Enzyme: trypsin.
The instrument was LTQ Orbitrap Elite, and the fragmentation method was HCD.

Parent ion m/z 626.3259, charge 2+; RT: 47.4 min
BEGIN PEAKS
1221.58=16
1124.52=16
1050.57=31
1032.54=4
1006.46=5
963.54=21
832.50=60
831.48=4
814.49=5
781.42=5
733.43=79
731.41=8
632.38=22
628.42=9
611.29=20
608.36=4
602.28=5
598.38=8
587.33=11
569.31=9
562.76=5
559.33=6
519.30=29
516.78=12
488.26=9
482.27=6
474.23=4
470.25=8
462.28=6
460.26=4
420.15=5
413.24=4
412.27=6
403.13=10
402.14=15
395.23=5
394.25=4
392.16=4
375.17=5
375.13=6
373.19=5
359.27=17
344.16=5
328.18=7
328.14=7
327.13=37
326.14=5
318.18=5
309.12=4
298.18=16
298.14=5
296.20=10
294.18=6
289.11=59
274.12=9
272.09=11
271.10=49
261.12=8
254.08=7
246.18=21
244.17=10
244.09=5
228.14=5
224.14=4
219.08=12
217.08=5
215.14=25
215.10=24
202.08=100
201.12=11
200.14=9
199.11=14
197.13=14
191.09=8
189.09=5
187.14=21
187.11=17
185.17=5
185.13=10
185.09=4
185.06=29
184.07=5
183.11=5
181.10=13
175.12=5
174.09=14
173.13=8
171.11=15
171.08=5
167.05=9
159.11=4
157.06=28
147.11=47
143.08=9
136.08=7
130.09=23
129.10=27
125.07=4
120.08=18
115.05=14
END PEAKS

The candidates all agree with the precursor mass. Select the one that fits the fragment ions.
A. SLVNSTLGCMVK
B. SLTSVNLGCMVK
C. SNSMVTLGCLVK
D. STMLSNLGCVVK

Answer: C

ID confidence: confident, 99%
Fragment assignments: 202.08 [b2], 733.43 [y7], 832.50 [y8], 289.11 [b3], 271.10 [b3-H2O], 147.11 [y1], 1050.57 [y10], 519.30 [y5], 185.06 [b2-NH3], 129.10 [y1-H2O], 215.14 [int(TL)], 130.09 [y1-NH3], 632.38 [y6], 187.14 [int(TL-CO)], 246.18 [y2], 963.54 [y9], 359.27 [y3], 171.11 [int(LG)], 402.14 [b4-H2O], 197.13 [int(TL-H2O)], 174.09 [a2], 219.08 [int(SM)], 516.78 [y10-H2O++], 201.12 [int(VT)], 272.09 [b3-NH3], 403.13 [b4-NH3], 274.12 [int(LGC)], 191.09 [int(SM-CO)], 261.12 [a3], 173.13 [int(VT-CO)], 482.27 [y9++], 462.28 [y4], 373.19 [int(GCLV)], 183.11 [int(VT-H2O)], 184.07 [b2-H2O], 814.49 [y8-H2O], 375.17 [int(TLGC)], 420.15 [b4], 392.16 [a4]